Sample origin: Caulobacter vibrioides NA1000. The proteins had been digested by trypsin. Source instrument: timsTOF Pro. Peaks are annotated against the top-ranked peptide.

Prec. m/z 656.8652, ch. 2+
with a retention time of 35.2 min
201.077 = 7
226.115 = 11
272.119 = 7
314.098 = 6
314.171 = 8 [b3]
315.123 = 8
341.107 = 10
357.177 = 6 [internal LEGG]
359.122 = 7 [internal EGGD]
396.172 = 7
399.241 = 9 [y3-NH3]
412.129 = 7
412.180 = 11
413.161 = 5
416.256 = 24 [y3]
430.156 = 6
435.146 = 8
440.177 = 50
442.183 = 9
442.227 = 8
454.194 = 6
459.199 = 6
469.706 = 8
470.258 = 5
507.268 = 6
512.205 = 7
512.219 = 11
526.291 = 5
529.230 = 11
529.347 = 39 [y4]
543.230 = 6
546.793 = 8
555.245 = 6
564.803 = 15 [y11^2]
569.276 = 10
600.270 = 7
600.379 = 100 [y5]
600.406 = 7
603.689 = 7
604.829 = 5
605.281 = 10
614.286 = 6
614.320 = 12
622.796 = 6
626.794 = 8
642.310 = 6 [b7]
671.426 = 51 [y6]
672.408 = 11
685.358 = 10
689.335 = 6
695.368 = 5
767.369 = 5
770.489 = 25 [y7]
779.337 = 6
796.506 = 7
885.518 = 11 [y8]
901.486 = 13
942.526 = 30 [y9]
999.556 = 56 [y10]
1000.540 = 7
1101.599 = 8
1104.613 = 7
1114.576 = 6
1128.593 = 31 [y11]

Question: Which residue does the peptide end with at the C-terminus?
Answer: Arginine, R.

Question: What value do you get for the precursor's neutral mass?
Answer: It is 1311.716 Da, since (m/z − 1.00728) × 2 gives that value.

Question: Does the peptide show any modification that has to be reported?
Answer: Modifications to report: none.

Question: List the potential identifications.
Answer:
1) ALEGGDVAALQIR (0.99)

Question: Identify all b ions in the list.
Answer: b3 and b7.

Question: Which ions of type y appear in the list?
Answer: y3, y4, y5, y6, y7, y8, y9, y10 and y11.